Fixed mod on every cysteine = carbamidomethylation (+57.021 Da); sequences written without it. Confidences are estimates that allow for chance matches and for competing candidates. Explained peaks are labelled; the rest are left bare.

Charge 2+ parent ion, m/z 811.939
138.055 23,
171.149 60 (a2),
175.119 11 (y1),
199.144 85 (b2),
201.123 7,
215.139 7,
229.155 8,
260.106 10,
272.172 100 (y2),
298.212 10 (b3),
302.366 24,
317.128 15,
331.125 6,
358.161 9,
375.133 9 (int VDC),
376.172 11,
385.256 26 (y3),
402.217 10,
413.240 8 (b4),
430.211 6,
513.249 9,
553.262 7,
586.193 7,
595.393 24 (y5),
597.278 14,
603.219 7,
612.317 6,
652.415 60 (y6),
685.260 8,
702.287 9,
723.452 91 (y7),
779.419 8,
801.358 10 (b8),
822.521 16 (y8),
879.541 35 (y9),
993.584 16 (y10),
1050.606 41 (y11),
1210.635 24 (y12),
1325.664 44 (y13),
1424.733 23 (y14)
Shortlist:
  VVVDCGNGVAGPIIPR, probability 99%
Mods: only the fixed ones | Monoisotopic mass: 1621.8610 Da | Intensity explained: 77%

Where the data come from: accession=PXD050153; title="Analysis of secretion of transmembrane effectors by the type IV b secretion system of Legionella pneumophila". Species of origin: Legionella pneumophila. The sample was digested using trypsin. MS2 spectra: HCD, acquired on Q Exactive.